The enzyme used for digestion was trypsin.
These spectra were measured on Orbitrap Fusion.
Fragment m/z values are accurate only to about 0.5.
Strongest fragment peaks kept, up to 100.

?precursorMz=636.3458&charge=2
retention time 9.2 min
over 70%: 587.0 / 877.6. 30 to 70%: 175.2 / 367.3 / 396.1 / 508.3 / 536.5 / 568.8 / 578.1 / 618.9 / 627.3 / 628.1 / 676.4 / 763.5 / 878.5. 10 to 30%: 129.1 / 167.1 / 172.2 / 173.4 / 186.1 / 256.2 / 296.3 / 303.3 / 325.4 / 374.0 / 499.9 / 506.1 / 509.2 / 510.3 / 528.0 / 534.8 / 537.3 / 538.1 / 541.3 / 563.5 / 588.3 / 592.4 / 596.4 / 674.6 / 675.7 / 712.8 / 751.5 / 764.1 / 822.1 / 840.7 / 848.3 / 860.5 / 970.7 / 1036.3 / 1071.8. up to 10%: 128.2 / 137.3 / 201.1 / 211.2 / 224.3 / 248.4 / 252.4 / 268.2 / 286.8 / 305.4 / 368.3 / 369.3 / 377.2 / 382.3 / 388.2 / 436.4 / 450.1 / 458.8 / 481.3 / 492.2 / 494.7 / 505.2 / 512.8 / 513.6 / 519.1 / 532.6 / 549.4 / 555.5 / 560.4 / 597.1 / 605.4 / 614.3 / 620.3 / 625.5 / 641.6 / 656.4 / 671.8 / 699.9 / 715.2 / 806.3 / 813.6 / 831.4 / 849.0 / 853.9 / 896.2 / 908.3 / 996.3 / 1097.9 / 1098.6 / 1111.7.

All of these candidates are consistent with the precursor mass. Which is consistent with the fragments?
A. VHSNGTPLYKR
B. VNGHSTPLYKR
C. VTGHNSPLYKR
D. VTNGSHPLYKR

Best fit: C
Matched b and y ion counts: 9 for A, 9 for B, 16 for C and 13 for D.

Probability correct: 99%
Explained peaks:
877.6: y7
587.0: y10²⁺
175.2: y1
763.5: y6
508.3: y8²⁺
367.3: a4
676.4: y5
627.3: prec-H2O²⁺
536.5: y9²⁺
878.5: y7 iso1
860.5: y7-NH3
596.4: b6
303.3: y2
201.1: b2
382.3: y6²⁺
377.2: b4-H2O
492.2: b5-NH3